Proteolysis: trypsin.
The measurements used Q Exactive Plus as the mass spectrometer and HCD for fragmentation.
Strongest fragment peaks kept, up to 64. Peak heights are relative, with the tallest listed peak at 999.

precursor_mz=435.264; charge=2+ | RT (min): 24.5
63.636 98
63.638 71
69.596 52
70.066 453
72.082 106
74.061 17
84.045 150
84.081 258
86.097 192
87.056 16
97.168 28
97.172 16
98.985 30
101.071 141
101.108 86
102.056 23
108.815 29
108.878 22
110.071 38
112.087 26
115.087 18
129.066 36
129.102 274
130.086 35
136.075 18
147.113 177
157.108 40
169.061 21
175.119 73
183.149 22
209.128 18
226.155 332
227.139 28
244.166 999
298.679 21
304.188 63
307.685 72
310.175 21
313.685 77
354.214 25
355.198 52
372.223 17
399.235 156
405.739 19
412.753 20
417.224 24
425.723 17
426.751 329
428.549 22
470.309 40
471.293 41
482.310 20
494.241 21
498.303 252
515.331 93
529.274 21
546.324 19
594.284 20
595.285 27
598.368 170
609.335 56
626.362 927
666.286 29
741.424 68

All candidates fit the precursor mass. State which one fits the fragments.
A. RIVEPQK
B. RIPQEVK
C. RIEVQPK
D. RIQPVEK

C (RIEVQPK). Matched b and y ions: 3 for A, 1 for B, 8 for C and 1 for D.

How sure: secure, 99%
Fragment annotation: y2 (244.166); b5 (626.362); P immonium (70.066); y2-18 (226.155); precursor-17(2+) (426.751); y1-18 (129.102); K-17 immonium (84.081); b4 (498.303); L/I immonium (86.097); y1 (147.113); a5 (598.368); b3 (399.235); E-18 immonium (84.045); Q immonium (101.071); V immonium (72.082); K immonium (101.108); b5(2+) (313.685); b5-17 (609.335); y3-17 (355.198); y4 (471.293); a4 (470.309); y1-17 (130.086); y2-17 (227.139); R-17 immonium (112.087); y3-18 (354.214); E immonium (102.056); y3 (372.223)